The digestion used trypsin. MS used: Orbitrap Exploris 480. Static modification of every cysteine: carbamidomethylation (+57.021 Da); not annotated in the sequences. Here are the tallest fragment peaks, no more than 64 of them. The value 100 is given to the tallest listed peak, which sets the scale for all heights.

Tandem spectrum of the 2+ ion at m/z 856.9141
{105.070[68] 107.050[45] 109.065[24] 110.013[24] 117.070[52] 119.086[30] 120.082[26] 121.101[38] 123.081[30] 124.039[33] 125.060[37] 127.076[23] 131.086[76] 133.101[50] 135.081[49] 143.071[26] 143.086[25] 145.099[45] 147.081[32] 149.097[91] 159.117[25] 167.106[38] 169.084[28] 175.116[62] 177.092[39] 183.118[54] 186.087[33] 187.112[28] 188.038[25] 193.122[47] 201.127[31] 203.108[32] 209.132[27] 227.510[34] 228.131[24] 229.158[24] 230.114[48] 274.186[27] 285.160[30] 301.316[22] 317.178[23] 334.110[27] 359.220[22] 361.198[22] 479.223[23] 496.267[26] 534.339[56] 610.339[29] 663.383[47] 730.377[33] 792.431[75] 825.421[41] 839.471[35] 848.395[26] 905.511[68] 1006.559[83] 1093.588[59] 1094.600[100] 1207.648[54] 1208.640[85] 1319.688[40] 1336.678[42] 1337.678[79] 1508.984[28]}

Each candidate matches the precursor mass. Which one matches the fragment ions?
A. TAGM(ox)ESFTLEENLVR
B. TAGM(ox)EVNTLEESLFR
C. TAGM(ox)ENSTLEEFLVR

Choice C (TAGM(ox)ENSTLEEFLVR). The b and y ions that match come to 5 for A, 4 for B and 11 for C.

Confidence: confident, 99%
Ions assigned: 1006.559 y8; 792.431 y6; 905.511 y7; 175.116 y1; 1093.588 y9; 534.339 y4; 1207.648 y10; 230.114 b3; 663.383 y5; 145.099 a2; 1336.678 y11; 334.110 internal-GM(ox)E; 274.186 y2; 120.082 imm F; 848.395 precursor-NH3++